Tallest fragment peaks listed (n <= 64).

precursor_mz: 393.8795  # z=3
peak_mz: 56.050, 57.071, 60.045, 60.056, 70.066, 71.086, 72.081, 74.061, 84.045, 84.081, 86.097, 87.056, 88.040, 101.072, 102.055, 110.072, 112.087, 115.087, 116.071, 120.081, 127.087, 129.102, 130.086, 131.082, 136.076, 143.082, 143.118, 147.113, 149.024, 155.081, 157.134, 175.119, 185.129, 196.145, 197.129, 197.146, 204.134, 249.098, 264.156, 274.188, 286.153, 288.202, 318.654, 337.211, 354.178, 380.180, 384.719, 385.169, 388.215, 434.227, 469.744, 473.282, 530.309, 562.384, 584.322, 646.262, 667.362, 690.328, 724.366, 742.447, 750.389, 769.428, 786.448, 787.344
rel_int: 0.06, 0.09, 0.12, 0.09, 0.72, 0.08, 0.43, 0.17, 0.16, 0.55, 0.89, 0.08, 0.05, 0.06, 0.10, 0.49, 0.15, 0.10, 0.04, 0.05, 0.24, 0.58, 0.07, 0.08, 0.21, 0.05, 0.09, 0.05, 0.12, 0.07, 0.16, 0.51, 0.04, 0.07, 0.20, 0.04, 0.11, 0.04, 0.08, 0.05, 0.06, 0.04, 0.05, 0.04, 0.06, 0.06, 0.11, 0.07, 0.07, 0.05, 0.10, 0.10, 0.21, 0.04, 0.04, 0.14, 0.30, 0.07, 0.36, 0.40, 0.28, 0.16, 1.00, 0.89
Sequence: QLAAEHGQAVR
Match confidence: firm
Modified residues: none; Formula: C49H82N18O16; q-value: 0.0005; Protein match: Protein-arginine rhamnosyltransferase (earP, Q9HZZ1); Taxon: Pseudomonas aeruginosa; Precursor neutral mass: 1178.617 Da
Peak assignments:
72.08: immonium V
84.05: immonium E-H2O
86.10: immonium L/I
101.07: a1
102.06: immonium E
110.07: immonium H
112.09: immonium R-NH3
175.12: y1
274.19: y2
354.18: b7++
434.23: y8++
469.74: y9++
473.28: y4
530.31: y5
667.36: y6
690.33: b7-NH3

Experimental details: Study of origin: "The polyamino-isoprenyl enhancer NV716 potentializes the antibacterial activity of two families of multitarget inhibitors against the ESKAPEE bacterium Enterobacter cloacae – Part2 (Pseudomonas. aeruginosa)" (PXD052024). The sample was taken from Pseudomonas aeruginosa BWHPSA046. The sample: strain: PAO1; material: total cell lysate; extract: streptavidin enrichment of desthiobiotin-clicked proteins. Proteolysis: trypsin. MS instrument: Q Exactive Plus. Multiply charged fragments may be listed at their singly charged m/z, since the data were charge-deconvoluted.